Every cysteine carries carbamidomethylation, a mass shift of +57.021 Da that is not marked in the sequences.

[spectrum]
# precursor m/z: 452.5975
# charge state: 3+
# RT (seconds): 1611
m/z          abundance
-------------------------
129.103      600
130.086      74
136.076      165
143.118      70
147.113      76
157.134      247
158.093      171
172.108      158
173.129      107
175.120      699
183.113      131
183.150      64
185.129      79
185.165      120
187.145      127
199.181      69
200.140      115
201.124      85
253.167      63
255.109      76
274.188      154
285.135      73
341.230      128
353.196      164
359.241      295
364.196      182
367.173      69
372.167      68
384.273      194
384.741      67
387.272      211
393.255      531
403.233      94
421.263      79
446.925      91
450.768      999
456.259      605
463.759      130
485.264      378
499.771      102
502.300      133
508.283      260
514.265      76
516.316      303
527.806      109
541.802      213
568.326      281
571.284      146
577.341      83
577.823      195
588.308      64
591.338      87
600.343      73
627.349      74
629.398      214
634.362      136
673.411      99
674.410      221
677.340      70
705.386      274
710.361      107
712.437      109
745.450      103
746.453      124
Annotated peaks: a2 at 157.134; y1-NH3 at 158.093; y1 at 175.120; b2 at 185.129; y2 at 274.188; b3 at 341.230; b6++ at 364.196; y6-NH3++ at 384.741; y3 at 387.272; y6++ at 393.255; parent-NH3+++ at 446.925; y7++ at 450.768; b4 at 456.259; b8++ at 485.264; y8-NH3++ at 499.771; y8++ at 508.283; int(N(+0.98)RIE) at 514.265; y4 at 516.316; b9++ at 541.802; b5 at 571.284; y9-NH3++ at 577.823; b10++ at 591.338; y5 at 629.398; y10-NH3++ at 634.362; b6-NH3 at 710.361
ID: ALRDN(+0.98)RIELVR (99%)
Theoretical neutral mass: 1354.7681 Da
Mass error: +1.9 ppm
Matched intensity: 56%
Cleavages seen: 9 of 10
Observed mass: 1354.771 Da
Order not fixed by the main ion series: A1-L2

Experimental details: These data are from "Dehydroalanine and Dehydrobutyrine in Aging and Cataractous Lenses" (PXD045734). Source species: Homo sapiens. Sample conditions: material: lens fiber cells; extract: urea-insoluble fraction. Enzyme used for proteolysis: trypsin. Tandem mass spectra were obtained on Q Exactive by means of HCD fragmentation.